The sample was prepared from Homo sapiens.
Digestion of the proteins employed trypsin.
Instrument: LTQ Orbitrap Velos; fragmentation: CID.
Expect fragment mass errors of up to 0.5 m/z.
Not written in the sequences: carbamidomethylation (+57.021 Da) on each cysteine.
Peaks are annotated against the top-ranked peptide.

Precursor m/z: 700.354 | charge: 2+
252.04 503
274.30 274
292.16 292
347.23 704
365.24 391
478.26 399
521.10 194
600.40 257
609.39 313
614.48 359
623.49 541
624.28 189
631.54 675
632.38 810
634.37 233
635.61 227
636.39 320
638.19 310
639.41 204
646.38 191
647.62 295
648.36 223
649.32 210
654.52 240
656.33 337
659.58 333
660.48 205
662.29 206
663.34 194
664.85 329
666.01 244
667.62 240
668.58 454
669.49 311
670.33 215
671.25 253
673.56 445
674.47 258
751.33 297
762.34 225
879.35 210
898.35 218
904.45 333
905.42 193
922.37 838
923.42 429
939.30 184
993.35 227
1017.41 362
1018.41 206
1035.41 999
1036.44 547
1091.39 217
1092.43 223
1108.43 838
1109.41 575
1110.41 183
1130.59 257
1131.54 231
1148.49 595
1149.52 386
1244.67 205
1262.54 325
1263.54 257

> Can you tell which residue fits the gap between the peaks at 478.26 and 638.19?
Between the peaks lies a gap of 159.93, matching cysteine (C) with carbamidomethylation, for which the residue mass is 160.03.

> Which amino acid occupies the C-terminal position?
K, lysine.

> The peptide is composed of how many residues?
Its length is 11 residues.

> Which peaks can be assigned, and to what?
{"252.04": "b2", "292.16": "y2", "365.24": "b3", "478.26": "b4", "521.10": "y4", "638.19": "b5", "751.33": "b6", "762.34": "y6", "879.35": "b7", "922.37": "y7", "923.42": "y7 13C", "993.35": "b8", "1035.41": "y8", "1036.44": "y8 13C", "1091.39": "b9-NH3", "1108.43": "b9", "1109.41": "b9 13C", "1148.49": "y9", "1149.52": "y9 13C", "1262.54": "y10", "1263.54": "y10 13C"}

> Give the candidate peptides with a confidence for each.
HNIICLQNDHK(+8.01) [secure, 99%]

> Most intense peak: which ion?
For m/z 1035.41, the assignment is y8: the last 8 residues (ICLQNDHK), charge 1+.

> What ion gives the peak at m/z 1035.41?
You are looking at y8 at m/z 1035.41, which corresponds to the last 8 residues (ICLQNDHK), charge 1+.